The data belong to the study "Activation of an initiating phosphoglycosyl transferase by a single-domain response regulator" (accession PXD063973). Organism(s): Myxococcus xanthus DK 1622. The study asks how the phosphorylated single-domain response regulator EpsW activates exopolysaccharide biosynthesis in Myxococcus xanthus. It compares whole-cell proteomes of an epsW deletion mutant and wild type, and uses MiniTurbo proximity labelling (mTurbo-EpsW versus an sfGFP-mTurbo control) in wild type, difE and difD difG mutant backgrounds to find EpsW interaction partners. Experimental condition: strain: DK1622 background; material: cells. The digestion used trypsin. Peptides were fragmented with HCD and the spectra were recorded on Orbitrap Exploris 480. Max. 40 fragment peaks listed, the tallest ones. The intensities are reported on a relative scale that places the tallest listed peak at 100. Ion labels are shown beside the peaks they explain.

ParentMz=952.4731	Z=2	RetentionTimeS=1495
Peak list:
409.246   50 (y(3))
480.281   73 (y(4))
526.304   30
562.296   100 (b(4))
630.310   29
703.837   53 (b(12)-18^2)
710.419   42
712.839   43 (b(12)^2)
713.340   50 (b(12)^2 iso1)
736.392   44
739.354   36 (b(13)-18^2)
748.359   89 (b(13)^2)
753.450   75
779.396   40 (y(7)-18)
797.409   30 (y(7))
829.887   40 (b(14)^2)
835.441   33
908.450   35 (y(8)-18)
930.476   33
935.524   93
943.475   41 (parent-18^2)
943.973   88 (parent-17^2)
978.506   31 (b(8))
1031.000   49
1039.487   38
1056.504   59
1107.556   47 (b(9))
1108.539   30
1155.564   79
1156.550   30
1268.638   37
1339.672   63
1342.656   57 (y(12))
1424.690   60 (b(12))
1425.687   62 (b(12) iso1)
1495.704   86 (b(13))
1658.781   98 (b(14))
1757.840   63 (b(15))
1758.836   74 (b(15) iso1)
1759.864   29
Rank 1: YRLEPFTAESTEAYVK
Estimated confidence: 90%
Other contenders: none
Mods: none | Chemical formula: C87H130N20O28 | Calculated mass: 1902.9363 Da | Intensity explained: 63% | Species: Myxococcus xanthus | Observed mass: 1902.932 Da | Order taken from the database: Y1-E4, P5-A8, S10-E12